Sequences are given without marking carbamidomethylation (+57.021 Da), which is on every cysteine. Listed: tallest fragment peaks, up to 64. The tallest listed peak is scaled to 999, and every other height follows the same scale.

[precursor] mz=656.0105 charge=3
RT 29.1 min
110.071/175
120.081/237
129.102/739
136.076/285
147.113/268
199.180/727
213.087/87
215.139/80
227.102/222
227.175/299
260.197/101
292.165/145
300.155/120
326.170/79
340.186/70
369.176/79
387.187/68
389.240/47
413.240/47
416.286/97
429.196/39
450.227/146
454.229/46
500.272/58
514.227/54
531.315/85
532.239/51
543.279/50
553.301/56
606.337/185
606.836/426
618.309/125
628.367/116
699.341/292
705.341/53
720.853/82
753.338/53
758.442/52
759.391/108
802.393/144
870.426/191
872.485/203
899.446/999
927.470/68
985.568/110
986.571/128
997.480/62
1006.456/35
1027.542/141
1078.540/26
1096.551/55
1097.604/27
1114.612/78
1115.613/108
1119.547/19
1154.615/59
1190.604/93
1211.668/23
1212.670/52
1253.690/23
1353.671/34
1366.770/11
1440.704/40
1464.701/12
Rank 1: LLEGLSYYKPPSPSSAEK
Confidence: 0.99
Theoretical neutral mass: 1965.0095 Da
Precursor error: +0.1 ppm
Cleavages seen: 11 of 17
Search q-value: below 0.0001
Observed mass: 1965.010 Da
Residues whose order the peaks leave open: E3-G4, P13-E17
Peak identities:
mz,ion
147.113,y1 +K
618.309,y6
705.341,y7 +S
802.393,y8 +P
899.446,y9 +P
450.227,y9++
1027.542,y10 +K
1190.604,y11 +Y
1353.671,y12 +Y
1440.704,y13 +S
720.853,y13++
870.426,y16++ +EGL
227.175,b2 +LL
413.240,b4 +EG
129.102,y1-H2O
199.180,a2
292.165,YK internal
300.155,LEG internal
369.176,PSPS internal
387.187,EGLS internal
136.076,imm(Y)

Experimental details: Sample origin: Homo sapiens. For digestion, trypsin was used. Fragmentation type: HCD.